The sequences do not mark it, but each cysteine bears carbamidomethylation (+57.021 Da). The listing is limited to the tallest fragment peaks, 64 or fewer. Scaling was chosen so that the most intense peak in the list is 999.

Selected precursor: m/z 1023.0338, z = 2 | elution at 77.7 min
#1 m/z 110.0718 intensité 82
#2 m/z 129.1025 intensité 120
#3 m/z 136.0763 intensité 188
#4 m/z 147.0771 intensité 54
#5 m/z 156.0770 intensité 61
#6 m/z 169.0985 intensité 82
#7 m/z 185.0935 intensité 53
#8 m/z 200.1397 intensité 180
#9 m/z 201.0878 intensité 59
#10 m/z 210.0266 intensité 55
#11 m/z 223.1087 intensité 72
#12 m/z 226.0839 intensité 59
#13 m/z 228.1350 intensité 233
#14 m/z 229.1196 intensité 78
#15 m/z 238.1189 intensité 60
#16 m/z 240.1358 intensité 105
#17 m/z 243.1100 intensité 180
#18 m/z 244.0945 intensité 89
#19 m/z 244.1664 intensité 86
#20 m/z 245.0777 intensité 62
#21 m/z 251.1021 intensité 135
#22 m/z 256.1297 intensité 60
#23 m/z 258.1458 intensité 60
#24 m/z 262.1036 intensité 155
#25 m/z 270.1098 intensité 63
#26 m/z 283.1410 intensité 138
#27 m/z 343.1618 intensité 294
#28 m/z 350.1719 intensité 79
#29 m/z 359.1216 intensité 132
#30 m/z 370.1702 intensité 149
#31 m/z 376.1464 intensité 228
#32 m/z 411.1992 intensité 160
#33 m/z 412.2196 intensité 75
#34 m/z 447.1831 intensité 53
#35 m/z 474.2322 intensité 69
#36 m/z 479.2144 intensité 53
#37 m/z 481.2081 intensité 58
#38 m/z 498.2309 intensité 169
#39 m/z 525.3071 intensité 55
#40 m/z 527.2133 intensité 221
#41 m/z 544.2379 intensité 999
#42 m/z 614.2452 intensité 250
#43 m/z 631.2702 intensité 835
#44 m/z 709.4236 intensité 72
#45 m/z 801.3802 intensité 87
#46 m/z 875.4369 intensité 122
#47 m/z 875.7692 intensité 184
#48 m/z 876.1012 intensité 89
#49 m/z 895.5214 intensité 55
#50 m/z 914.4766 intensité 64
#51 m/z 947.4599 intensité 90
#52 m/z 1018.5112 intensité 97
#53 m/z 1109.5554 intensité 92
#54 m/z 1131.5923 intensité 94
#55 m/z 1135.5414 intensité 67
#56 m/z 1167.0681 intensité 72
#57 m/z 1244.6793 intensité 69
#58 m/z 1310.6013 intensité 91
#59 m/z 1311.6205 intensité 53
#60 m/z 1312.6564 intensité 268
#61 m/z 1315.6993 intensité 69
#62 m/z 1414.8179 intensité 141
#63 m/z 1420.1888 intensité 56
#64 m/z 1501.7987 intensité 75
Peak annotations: 136.0763 = Y immonium | 169.0985 = internal-PA | 185.0935 = internal-SP | 223.1087 = a2 | 229.1196 = internal-VE | 238.1189 = internal-SPA-H2O | 240.1358 = internal-EK-H2O | 243.1100 = internal-NQ | 244.0945 = y2-H2O | 245.0777 = y2-NH3 | 251.1021 = b2 | 256.1297 = internal-SPA | 258.1458 = internal-EK | 262.1036 = y2 | 283.1410 = internal-PAN | 350.1719 = b3 | 359.1216 = y3-NH3 | 370.1702 = internal-SPAN | 376.1464 = y3 | 411.1992 = internal-PANQ | 412.2196 = internal-PNSI | 447.1831 = y4 | 479.2144 = b4 | 525.3071 = internal-PNSII | 527.2133 = y5-NH3 | 544.2379 = y5 | 614.2452 = y6-NH3 | 631.2702 = y6 | 801.3802 = y8 | 1018.5112 = b9 | 1131.5923 = b10 | 1244.6793 = b11 | 1414.8179 = b13
Matches:
- SYVEKPNSIILAVSPANQD	near certain
PTMs: none
Monoisotopic mass: 2044.0477 Da
Precursor error: +2.6 ppm
Cleavages seen: 11 of 18
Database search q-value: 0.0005
Observed mass: 2044.053 Da

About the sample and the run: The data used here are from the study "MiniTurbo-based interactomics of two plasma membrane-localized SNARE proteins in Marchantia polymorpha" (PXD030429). Sample: Marchantia polymorpha. Protein digestion was performed with trypsin. Instrument = Q Exactive; fragmentation = HCD.